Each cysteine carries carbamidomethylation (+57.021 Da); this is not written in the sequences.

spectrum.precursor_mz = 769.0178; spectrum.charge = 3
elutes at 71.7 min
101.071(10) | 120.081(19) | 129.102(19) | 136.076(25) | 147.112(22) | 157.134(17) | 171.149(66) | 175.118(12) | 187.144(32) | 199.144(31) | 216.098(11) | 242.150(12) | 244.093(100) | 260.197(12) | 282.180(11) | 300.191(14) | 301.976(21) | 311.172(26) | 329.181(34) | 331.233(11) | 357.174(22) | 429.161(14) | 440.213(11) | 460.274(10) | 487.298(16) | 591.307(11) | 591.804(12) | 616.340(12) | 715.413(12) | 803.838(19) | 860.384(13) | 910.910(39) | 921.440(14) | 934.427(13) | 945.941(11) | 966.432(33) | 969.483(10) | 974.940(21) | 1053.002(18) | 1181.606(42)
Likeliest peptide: GDAIQTIDM[Oxidation]NQDNHFEEALK 90%
Molecular formula: C96H149N27O37S; Precursor mass error: -0.6 ppm; Share of listed intensity explained: 47%; Cleavages seen: 9 of 19; Measured neutral mass: 2304.032 Da; Residues the ladder does not order: G1-A3, D8-E16
Assignments: y(1) +K (147.112), y(2) +L (260.197), y(3) +A (331.233), y(4) +E (460.274), y(13)²⁺ (803.838), y(14)²⁺ +I (860.384), y(15)²⁺ +T (910.910), y(16)²⁺ +Q (974.940), b(3) +GDA (244.093), b(4) +I (357.174), y(1)-H2O (129.102), y(8)-H2O (969.483), y(16)-NH3²⁺ (966.432), a(3) (216.098), a(4) (329.181), imm(Q) (101.071), imm(F) (120.081)

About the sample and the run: Sample organism: Arabidopsis thaliana. Experimental condition: strain: Columbia-0; genotype: wild type. Digestion was done with trypsin. Which instrument and fragmentation? Q Exactive HF and HCD.